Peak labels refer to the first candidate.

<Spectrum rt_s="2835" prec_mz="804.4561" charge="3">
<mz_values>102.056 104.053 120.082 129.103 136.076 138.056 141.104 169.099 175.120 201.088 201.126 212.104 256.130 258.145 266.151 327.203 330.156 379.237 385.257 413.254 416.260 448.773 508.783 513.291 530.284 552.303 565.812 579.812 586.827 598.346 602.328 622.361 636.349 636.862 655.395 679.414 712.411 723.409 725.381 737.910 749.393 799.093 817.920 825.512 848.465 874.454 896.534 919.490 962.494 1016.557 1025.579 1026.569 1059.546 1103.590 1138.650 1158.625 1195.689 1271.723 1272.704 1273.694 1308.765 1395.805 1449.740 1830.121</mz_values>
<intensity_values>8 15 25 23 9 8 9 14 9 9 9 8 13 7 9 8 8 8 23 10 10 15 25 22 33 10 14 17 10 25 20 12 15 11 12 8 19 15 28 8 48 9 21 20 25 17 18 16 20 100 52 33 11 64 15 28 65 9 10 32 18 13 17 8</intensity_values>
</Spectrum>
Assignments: 175.12: y1, 416.26: y4, 266.15: y5++, 602.33: y6, 749.39: y7, 848.47: y8, 919.49: y9, 1016.56: y10, 508.78: y10++, 1103.59: y11, 552.30: y11++, 1273.69: y13, 655.40: b6, 712.41: b7, 413.25: b8++, 896.53: b9, 448.77: b9++, 1025.58: b10, 513.29: b10++, 1138.65: b11, 1195.69: b12, 598.35: b12++, 1308.77: b13, 1395.81: b14, 737.91: b15-H2O++, 141.10: internal-PA-CO, 169.10: internal-PA, 201.09: internal-AE, 201.13: internal-VT, 256.13: internal-SPA, 258.15: internal-GVT, 102.06: imm(E), 120.08: imm(F)
Peptide matches:
- RLGVTQGLAELGISPAVFADLAGR (0.99)
Modified residues: none | Molecular formula: C107H179N31O32 | Monoisotopic mass: 2410.3332 Da | Precursor error: +5.5 ppm | Matched intensity: 61% | Bonds covered: 16 of 23 | Protein: Alcohol dehydrogenase (C3Y92_10025, A0A4P6HLS0) | Observed mass: 2410.346 Da | Stretches of unproven order: R1-Q6, L21-G23

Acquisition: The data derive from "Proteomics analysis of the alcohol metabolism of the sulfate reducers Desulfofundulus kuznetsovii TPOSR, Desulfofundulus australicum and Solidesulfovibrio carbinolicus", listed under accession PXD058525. Conditions of this sample: material: cells; genotype: wild type; treatment: electron donor: methanol; dose: 20 mM; medium: sulfate basal medium with cobalt and vitamin B12; time: mid-exponential phase. Proteolysis: trypsin. Fragment spectra were generated by HCD and measured on Orbitrap Exploris 480.